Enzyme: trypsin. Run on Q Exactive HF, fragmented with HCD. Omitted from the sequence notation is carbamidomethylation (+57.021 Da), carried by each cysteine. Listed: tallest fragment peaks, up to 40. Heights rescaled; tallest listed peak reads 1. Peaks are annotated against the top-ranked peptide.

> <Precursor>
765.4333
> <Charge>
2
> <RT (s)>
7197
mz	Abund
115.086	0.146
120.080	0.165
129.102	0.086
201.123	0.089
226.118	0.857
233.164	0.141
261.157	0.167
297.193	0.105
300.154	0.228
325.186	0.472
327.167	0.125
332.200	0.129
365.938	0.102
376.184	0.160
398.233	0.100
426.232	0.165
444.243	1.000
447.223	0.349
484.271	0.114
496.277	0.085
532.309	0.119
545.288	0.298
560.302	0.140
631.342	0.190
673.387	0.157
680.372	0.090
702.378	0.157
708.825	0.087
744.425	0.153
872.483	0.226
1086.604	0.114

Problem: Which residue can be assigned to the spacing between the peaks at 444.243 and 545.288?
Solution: For a gap of 101.045, the match is threonine (T), with residue mass 101.048.

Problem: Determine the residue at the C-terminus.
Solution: That is threonine (T).

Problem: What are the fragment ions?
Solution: immonium F at 120.080 | y2-H2O at 201.123 | internal PQ at 226.118 | a2 at 233.164 | b2 at 261.157 | internal IDA at 300.154 | internal PQV at 325.186 | b3 at 376.184 | y4-H2O at 426.232 | y4 at 444.243 | b4 at 447.223 | a5 at 532.309 | y5 at 545.288 | b5 at 560.302 | b6 at 673.387 | b7 at 744.425 | b9 at 872.483 | b11 at 1086.604

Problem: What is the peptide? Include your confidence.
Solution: FIDALLAAGITPQVT
Confidence: high, 99%
Alternatives: nothing close

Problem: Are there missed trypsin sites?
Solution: No missed sites.